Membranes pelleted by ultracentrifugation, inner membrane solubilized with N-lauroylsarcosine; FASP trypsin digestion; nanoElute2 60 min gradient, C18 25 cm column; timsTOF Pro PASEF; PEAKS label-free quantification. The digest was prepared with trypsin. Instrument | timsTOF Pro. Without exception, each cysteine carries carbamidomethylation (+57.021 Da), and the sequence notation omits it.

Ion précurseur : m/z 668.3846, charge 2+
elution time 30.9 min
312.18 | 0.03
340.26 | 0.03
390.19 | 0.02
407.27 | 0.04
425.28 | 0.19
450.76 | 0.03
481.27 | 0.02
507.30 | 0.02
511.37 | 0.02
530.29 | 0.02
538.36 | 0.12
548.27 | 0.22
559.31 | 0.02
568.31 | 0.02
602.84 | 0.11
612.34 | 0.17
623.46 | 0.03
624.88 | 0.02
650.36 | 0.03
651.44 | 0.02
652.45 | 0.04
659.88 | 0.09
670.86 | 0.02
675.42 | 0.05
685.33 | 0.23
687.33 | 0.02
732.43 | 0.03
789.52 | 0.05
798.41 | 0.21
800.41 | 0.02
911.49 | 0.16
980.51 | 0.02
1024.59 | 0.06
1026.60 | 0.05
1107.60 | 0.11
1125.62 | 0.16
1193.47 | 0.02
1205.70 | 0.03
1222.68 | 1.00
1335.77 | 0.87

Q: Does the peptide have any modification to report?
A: No, none to report.

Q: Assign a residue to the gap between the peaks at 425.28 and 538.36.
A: With a residue mass of 113.08, leucine or isoleucine (L/I) matches the gap of 113.08.

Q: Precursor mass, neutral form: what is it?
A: Neutral mass: 1334.755 Da; formula: (m/z − 1.00728) × 2.

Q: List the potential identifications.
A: IPTLILHGTQDK
Certainty: 99%

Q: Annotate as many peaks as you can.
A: internal LIL = 340.26, y3 = 390.19, b4-H2O = 407.27, b4 = 425.28, b5 = 538.36, y5 = 548.27, y11-H2O++ = 602.84, b6 = 651.44, prec-NH3++ = 659.88, internal PTLILH = 675.42, y6 = 685.33, y7 = 798.41, y8 = 911.49, y9 = 1024.59, y10-H2O = 1107.60, y10 = 1125.62, y11 = 1222.68, prec = 1335.77

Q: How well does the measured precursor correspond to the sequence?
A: The theoretical m/z is 668.3852, which gives an error of -0.9 ppm.

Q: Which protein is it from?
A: Alpha/beta hydrolase fold protein (Fjoh_3736, A5FDH2), residues 248 to 259.

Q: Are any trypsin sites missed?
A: Missed cleavages: none.